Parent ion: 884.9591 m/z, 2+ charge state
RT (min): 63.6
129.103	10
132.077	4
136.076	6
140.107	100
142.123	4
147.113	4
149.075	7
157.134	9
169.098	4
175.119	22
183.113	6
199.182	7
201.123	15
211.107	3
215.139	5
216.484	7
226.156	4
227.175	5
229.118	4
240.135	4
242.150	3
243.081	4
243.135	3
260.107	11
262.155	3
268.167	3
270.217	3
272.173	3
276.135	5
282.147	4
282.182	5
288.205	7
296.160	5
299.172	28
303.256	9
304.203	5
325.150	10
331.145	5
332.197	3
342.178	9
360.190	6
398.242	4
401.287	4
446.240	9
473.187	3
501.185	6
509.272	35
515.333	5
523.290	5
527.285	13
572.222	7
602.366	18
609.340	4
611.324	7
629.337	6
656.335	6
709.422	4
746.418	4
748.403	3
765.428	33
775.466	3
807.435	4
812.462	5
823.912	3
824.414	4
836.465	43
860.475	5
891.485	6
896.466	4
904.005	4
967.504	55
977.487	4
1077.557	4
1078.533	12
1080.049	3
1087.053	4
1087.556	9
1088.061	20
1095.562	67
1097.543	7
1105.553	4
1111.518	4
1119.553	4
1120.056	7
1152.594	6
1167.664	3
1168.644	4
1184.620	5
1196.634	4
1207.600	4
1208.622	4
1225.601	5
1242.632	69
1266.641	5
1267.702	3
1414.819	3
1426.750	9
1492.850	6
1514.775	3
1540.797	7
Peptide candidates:
1. EVNK[Propionyl]FQMAYSNLLR (strong)
Modified residues: propionylation on K4
Elemental formula: C79H125N21O23S
Calculated mass: 1767.8978 Da
Error: +3.3 ppm
Matched intensity: 56%
Cleavages seen: 12 of 13
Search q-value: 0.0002
Protein: Signal recognition particle 14 kDa protein (SRP14, P37108)
Taxon: Homo sapiens
Order not fixed by the main ion series: E1-V2
Ion assignments:
- immonium Y, 136.076
- y1, 175.119
- internal LL-CO, 199.182
- a2, 201.123
- b2-H2O, 211.107
- internal LL, 227.175
- b2, 229.118
- internal QM, 260.107
- internal FQ, 276.135
- y2, 288.205
- internal NK[Propionyl], 299.172
- internal K[Propionyl]F-CO, 304.203
- b3-H2O, 325.150
- internal QMA, 331.145
- internal K[Propionyl]F, 332.197
- internal VNK[Propionyl], 398.242
- y3, 401.287
- internal NK[Propionyl]F, 446.240
- b4-H2O, 509.272
- y4, 515.333
- b4, 527.285
- y5, 602.366
- b5-H2O, 656.335
- y6-NH3, 748.403
- y6, 765.428
- y7, 836.465
- y8, 967.504
- y9-H2O, 1077.557
- y9-NH3, 1078.533
- y9, 1095.562
- y10-NH3, 1225.601
- y10, 1242.632
- y11, 1426.750
- y12, 1540.797

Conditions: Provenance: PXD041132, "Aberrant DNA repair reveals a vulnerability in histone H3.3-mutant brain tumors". Species: Homo sapiens. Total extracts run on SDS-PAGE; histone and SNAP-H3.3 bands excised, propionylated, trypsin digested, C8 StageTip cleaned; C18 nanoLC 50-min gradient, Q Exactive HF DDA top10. Conditions of this sample: strain: U2OS; material: cells (histone gel bands from total extract). Proteins were cut into peptides with trypsin. Fragmentation was carried out by HCD, with Q Exactive HF as the instrument.